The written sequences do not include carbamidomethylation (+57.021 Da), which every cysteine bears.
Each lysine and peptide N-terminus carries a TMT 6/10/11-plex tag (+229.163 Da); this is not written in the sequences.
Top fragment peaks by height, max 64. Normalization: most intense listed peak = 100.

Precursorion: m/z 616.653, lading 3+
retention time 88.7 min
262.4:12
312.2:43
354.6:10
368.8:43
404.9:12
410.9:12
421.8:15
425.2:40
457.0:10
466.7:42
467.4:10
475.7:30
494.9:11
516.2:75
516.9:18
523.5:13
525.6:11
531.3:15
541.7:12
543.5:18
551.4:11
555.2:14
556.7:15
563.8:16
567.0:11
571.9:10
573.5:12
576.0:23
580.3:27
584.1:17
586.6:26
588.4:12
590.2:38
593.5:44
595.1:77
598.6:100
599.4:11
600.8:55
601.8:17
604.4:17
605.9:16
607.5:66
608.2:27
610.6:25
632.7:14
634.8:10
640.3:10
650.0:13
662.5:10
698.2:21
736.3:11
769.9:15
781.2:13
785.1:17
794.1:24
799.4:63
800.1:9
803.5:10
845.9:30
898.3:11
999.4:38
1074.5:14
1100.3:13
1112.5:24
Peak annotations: y(5) (551.4), y(6) +M(ox) (698.2), y(7) +T (799.4), y(8) +V (898.3), y(9) +T (999.4), y(10) +I (1112.5), y(10)++ (556.7), b(3)++ +QHQ (312.2), b(4)++ +L (368.8), b(5)++ +I (425.2), b(6)++ +T (475.7), b(7)++ +V (525.6), b(8)++ +T (576.0), b(12)++ (794.1), b(8)-H2O++ (567.0), b(12)-H2O++ (785.1), a(2) (467.4), b(4) or b(11)++ (736.3)
Putative peptide: QHQLITVTM(ox)SSDSR (firm, 99%)
Modified residues: oxidation on M9
Monoisotopic mass: 1846.9410 Da
Bond coverage: 8 of 13
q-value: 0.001
Protein: Ac1164 (Pdhx, Q7TQ85)
Residues: 501-514
Taxon: Rattus norvegicus
Residues whose order the peaks leave open: Q1-Q3, S10-D12, S13-R14

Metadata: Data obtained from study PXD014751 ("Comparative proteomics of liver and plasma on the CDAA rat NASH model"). Sample source (organism): Rattus norvegicus. Sample conditions: strain: Han Wistar (RjHan:WI); time: 12 weeks on diet; diet: CDAA and CSAA animals mixed in one TMT plex. Proteolysis: trypsin. For these measurements the instrument was Orbitrap Fusion Lumos and fragmentation was done by CID. The fragment scans are low resolution (about ±0.5 m/z).